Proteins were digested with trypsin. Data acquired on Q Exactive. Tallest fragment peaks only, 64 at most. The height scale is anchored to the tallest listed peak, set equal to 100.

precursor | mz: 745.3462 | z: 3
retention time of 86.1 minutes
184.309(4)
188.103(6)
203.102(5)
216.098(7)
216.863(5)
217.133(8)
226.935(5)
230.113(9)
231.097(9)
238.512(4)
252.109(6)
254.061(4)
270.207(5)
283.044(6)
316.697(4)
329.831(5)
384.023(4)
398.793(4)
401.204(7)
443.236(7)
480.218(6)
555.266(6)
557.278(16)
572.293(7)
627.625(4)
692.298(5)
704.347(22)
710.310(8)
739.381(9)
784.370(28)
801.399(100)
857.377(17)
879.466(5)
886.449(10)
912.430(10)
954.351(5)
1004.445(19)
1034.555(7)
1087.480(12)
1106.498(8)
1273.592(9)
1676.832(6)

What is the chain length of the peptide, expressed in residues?
A total of 19 residues.

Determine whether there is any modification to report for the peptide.
No, none.

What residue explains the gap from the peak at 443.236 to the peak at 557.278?
With a residue mass of 114.043, asparagine (N) matches the gap of 114.042.

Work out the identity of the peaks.
801.399: y7 | 784.370: y7-NH3 | 704.347: y6 | 1004.445: b8 | 857.377: b7 | 557.278: y5 | 1087.480: b9-H2O | 912.430: y8-NH3 | 231.097: internal TE | 230.113: y2 | 710.310: b6 | 401.204: y7^2 | 572.293: internal PFNGR | 216.098: internal NT | 443.236: y4 | 252.109: internal HN | 480.218: b4 | 188.103: internal NT-CO | 203.102: internal TE-CO | 692.298: b6-H2O

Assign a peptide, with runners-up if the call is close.
LDHNTEFFTEAQPFNGRPN [99%]

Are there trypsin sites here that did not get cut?
Zero missed sites.

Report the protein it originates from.
1,4-alpha-glucan branching enzyme (GBE1, A0A671V463), residues 648 to 666.